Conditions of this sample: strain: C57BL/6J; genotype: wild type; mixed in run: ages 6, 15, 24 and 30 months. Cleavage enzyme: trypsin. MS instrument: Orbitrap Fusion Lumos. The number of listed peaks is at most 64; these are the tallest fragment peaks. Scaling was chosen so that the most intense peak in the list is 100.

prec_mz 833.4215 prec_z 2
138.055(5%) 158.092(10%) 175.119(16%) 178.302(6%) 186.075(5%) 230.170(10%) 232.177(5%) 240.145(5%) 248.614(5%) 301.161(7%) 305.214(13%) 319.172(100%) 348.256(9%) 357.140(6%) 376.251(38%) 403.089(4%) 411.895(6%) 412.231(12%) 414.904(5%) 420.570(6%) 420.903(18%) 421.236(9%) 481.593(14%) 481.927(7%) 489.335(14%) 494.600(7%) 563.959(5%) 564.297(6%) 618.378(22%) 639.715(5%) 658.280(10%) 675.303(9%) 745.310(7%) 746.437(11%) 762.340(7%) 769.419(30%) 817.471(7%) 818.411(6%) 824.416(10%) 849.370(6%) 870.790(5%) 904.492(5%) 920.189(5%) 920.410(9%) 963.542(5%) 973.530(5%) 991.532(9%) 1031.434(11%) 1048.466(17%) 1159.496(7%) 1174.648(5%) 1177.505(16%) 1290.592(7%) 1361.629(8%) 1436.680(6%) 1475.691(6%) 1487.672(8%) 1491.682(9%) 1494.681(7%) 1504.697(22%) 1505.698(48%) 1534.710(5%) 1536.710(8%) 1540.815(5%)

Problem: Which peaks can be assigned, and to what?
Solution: 175.119: y(1)+ +R; 319.172: y(3)+ +GS; 675.303: y(7)+; 762.340: y(8)+ +S; 849.370: y(9)+ +S; 920.410: y(10)+ +A; 1048.466: y(11)+ +Q; 1177.505: y(12)+ +E; 1290.592: y(13)+ +L; 376.251: b(1)+ +[TMTpro]-A; 489.335: b(2)+ +L; 618.378: b(3)+ +E; 746.437: b(4)+ +Q; 817.471: b(5)+ +A; 991.532: b(7)+ +SS; 158.092: y(1)-NH3+; 301.161: y(3)-H2O+; 658.280: y(7)-NH3+; 745.310: y(8)-NH3+; 1031.434: y(11)-NH3+; 1159.496: y(12)-H2O+; 973.530: b(7)-H2O+; 348.256: a(1)+; 963.542: a(7)+; 824.416: prec-H2O++; 357.140: internal PSGN[Deamidated]; 305.214: tag ion

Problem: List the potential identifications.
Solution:
1. [TMTpro]-ALEQASSPSGN[Deamidated]GSR (confidence 99%)